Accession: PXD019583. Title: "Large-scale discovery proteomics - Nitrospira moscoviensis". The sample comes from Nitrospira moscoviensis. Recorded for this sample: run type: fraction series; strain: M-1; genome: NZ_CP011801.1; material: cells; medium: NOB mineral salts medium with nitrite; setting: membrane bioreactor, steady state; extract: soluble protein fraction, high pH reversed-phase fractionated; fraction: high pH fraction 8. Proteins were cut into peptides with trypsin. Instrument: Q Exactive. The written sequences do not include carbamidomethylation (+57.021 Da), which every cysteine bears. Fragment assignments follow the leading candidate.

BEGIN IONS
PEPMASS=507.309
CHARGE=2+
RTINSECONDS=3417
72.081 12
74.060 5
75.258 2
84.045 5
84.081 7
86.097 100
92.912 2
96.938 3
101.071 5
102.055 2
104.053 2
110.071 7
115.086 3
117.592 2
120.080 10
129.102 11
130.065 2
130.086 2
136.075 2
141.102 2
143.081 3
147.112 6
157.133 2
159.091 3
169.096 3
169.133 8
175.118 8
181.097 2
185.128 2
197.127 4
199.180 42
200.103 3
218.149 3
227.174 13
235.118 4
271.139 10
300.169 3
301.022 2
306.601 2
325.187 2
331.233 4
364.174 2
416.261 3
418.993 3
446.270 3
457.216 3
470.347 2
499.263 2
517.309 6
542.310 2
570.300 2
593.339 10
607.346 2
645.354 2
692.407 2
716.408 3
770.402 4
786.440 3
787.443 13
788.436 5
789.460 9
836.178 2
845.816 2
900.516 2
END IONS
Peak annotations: y1 at 147.11; y2 at 218.15; y3 at 331.23; y4 at 517.31; y6 at 716.41; y7 at 787.44; b2 at 227.17; y1-H2O at 129.10; y1-NH3 at 130.09; a2 at 199.18; internal AA-CO at 115.09; internal AA at 143.08; internal LA-CO at 157.13; internal LA at 185.13; internal AQ at 200.10; internal AAQ at 271.14; internal WL at 300.17; internal AAQW at 457.22; internal AQWL at 499.26; imm. Q-NH3 at 84.05; imm. K-NH3 at 84.08; imm. L/I at 86.10; imm. Q at 101.07; imm. W at 159.09
Hits: {"ILAAQWLAK": "99%"}
Mods: none | Monoisotopic mass: 1012.6070 Da | Matched intensity: 63% | Backbone bonds with an ion: 6 of 8 | Protein: HEAT repeat domain-containing protein (NITMOv2_1090, A0A0K2G975) | Order taken from the database: A4-Q5